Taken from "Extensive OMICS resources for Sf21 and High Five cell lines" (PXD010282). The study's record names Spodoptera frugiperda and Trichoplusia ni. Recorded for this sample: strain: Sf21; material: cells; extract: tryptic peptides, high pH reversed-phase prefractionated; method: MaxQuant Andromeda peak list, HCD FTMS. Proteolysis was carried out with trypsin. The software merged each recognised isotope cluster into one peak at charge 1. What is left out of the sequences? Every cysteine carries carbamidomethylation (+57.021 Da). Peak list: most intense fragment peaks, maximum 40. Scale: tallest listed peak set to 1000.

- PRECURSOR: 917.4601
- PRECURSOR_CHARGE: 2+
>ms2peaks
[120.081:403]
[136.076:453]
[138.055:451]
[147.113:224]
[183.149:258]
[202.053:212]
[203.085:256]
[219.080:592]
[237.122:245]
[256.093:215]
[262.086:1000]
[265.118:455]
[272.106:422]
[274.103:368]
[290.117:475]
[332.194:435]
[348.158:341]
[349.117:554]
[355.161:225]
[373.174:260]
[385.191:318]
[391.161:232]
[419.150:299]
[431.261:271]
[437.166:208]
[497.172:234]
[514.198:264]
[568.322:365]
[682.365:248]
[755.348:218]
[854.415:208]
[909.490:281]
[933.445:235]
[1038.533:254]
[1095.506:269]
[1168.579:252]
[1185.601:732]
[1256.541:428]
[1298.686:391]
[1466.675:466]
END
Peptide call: VGDTYLFENLNHVNAK
How sure: high, 99%
Alternatives: none in contention
Modified residues: none | Molecular formula: C82H124N22O26 | Calculated mass: 1832.9057 Da | Error: -0.0 ppm | Matched intensity: 41% | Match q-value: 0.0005 | Precursor neutral mass: 1832.906 Da
Annotation:
m/z 147.113: y1+
m/z 332.194: y3+
m/z 431.261: y4+
m/z 568.322: y5+
m/z 682.365: y6+
m/z 909.490: y8+
m/z 1038.533: y9+
m/z 1185.601: y10+
m/z 1298.686: y11+
m/z 373.174: b4+
m/z 1168.579: y10-NH3+
m/z 355.161: b4-H2O+
m/z 256.093: int GDT-H2O
m/z 274.103: int GDT
m/z 391.161: int FEN
m/z 437.166: int GDTY
m/z 120.081: immonium F
m/z 136.076: immonium Y